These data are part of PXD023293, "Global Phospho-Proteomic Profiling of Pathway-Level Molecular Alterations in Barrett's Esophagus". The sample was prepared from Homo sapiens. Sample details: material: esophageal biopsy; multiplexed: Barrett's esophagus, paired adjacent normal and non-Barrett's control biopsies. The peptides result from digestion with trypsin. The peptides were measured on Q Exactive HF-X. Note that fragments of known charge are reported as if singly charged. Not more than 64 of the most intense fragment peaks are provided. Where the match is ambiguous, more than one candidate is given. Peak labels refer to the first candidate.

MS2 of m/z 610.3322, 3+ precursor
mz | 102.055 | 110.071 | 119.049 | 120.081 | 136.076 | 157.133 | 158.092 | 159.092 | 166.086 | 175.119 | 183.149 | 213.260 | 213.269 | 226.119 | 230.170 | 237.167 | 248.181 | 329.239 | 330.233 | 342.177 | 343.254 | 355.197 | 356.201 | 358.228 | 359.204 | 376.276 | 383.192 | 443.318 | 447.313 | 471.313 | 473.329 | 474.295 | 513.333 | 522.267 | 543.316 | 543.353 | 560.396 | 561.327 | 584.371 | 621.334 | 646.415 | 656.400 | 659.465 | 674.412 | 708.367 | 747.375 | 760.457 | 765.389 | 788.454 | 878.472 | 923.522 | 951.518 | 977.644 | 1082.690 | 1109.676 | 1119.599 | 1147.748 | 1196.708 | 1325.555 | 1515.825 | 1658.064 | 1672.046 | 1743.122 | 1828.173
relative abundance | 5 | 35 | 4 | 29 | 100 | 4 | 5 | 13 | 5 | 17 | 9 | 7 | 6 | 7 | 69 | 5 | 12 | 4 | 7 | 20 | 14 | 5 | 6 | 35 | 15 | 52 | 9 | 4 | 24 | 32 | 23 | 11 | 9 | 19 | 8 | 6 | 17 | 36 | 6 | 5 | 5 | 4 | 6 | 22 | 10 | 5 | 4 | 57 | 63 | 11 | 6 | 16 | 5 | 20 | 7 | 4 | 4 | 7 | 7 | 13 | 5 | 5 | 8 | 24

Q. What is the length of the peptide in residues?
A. Length: 14 residues.

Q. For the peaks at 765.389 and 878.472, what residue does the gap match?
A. The interval measures 113.083 and matches leucine or isoleucine (L/I), residue mass 113.084.

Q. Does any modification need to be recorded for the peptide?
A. Yes, it has a TMT 6/10/11-plex tag on the N-terminus.

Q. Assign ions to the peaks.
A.
  175.12 y1
  359.20 y3
  522.27 y4
  621.33 y5
  708.37 y6
  765.39 y7
  878.47 y8
  343.25 b1
  474.30 b2
  561.33 b3
  674.41 b4
  788.45 b5
  951.52 b6
  158.09 y1-NH3
  342.18 y3-NH3
  747.38 y7-H2O
  543.32 b3-H2O
  656.40 b4-H2O
  646.42 a4
  760.46 a5
  923.52 a6
  136.08 immonium Y
  230.17 cleaved tag

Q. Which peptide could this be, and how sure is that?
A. (tmt)-LMSINYLGSVYPSR (confidence 0.99)

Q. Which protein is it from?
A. 3-ketodihydrosphingosine reductase (KDSR, Q06136), residues 141 to 154.